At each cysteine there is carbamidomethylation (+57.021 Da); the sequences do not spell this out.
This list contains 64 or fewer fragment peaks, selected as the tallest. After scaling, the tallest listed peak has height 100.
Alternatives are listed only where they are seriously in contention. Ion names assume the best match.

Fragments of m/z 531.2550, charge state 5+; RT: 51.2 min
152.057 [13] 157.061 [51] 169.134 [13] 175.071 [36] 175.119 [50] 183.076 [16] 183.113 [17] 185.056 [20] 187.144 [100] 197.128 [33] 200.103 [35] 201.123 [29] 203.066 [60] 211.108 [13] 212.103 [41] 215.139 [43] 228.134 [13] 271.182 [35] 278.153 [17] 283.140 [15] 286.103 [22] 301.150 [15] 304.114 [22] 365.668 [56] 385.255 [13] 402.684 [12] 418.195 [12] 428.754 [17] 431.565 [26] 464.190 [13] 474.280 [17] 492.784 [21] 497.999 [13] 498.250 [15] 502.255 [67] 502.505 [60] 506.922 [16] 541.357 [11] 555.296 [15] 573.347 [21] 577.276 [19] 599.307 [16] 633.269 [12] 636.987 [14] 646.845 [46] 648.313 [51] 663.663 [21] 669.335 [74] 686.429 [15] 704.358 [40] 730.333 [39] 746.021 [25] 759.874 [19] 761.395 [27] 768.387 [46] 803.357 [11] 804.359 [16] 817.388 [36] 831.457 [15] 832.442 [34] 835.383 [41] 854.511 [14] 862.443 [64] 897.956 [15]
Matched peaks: y1 +R (175.119), y4 +PLR (541.357), y4^2 (271.182), y7^2 +VSE (428.754), y8^2 +Q (492.784), y12^2 (646.845), y12^3 (431.565), y13^2 +D (704.358), y14^2 +Q (768.387), y15^2 +K (832.442), y15^3 (555.296), y16^2 +M (897.956), y17^3 +N (636.987), y18^3 +P (669.335), y20^3 +DD (746.021), b2 +SD (203.066), b3 +T (304.114), y14-NH3^2 (759.874), b2-H2O (185.056), b3-H2O (286.103), a2 (175.071)
Likeliest peptide: SDTIDDPNMKQDGGGHQVSEPLRR [very strong, 99%]
PTMs: none | Molecular formula: C107H174N36O41S | Monoisotopic mass: 2651.2358 Da | Precursor error: +1.1 ppm | Share of listed intensity explained: 36% | Protein: DNA topoisomerase 4 subunit A (parC, Q5LVH5) | Location: 2-25 | Protein's organism: Ruegeria pomeroyi | Precursor neutral mass: 2651.239 Da | Residues whose order the peaks leave open: S1-D2, G13-H16, V18-E20, P21-R23

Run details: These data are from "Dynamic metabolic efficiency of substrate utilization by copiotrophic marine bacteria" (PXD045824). Organisms in this study: Alteromonas macleodii and Ruegeria pomeroyi DSS-3. Recorded for this sample: strain: DSS-3; material: cells; medium: glucose + acetate. The sample was digested using trypsin. Mass spectrometer used: Orbitrap Fusion.